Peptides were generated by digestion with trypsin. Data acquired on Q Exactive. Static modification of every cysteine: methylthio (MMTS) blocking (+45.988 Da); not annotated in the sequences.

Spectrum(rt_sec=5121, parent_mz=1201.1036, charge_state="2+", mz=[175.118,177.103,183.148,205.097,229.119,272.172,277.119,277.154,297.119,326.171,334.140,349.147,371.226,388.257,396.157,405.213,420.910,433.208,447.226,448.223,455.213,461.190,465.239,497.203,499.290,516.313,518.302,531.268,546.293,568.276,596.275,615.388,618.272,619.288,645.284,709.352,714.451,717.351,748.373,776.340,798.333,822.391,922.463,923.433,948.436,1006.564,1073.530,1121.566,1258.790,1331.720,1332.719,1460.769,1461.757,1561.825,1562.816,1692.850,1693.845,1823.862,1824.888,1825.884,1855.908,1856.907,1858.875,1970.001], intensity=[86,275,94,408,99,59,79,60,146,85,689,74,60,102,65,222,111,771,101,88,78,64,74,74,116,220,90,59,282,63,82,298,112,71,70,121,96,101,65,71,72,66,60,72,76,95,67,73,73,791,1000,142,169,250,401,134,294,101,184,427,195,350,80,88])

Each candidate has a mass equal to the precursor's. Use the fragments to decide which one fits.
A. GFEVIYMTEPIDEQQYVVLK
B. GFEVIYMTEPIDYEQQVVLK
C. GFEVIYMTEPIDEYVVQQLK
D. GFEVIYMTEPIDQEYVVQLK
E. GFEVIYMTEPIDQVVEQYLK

Best fit: C
Matched b and y ion counts: 12 for A, 13 for B, 16 for C, 13 for D and 12 for E.

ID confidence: almost certain
Marked peaks: 177.103 [a2+]; 205.097 [b2+]; 229.119 [int. EV]; 277.119 [int. FE]; 277.154 [int. IY]; 326.171 [int. PID]; 334.140 [b3+]; 371.226 [y3-NH3+]; 388.257 [y3+]; 396.157 [int. YMT]; 405.213 [a4+]; 433.208 [b4+]; 455.213 [int. EPID]; 499.290 [y4-NH3+]; 516.313 [y4+]; 546.293 [b5+]; 615.388 [y5+]; 618.272 [int. PIDEY]; 709.352 [b6+]; 714.451 [y6+]; 822.391 [b7-H2O+]; 923.433 [b8-H2O+]; 1006.564 [y8+]; 1121.566 [y9+]; 1331.720 [y11+]; 1332.719 [y11+ iso1]; 1460.769 [y12+]; 1561.825 [y13+]; 1562.816 [y13+ iso1]; 1692.850 [y14+]; 1855.908 [y15+]; 1856.907 [y15+ iso1]